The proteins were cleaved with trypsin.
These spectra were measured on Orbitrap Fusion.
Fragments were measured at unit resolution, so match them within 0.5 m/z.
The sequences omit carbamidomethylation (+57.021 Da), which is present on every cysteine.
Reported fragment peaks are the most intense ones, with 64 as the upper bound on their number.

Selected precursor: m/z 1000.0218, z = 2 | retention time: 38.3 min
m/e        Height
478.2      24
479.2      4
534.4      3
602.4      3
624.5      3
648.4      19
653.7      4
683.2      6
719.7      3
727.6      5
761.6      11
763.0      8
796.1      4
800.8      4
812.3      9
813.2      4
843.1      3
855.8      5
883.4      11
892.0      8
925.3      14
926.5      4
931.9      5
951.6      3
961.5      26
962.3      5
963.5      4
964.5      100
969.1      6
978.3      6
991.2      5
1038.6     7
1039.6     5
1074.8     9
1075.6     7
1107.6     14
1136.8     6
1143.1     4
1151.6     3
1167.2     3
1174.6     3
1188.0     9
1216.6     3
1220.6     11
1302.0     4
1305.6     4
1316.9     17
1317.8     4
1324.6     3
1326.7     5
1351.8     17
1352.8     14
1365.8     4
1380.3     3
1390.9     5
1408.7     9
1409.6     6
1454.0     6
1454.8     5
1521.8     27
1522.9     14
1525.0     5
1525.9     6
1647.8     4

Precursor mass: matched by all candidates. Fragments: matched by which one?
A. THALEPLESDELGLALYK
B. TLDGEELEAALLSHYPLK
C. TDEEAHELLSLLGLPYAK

Best fit: C

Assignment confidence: very high, 99%
Fragment annotation:
y4	478.2
y4 iso1	479.2
y6	648.4
b6	683.2
y13^2	727.6
y7 or b14^2	761.6
y14^2	763.0
b7	812.3
b7 iso1	813.2
b8	925.3
b8 iso1	926.5
y9	961.5
p-H2O^2	991.2
b9	1038.6
b9 iso1	1039.6
y10	1074.8
y10 iso1	1075.6
b10-H2O	1107.6
y11	1188.0
b11-H2O	1220.6
y12	1316.9
y12 iso1	1317.8
b12	1351.8
b12 iso1	1352.8
b13-H2O	1390.9
b13	1408.7
b13 iso1	1409.6
y13	1454.0
y13 iso1	1454.8
b14	1521.8
b14 iso1	1522.9
y14	1525.0
y14 iso1	1525.9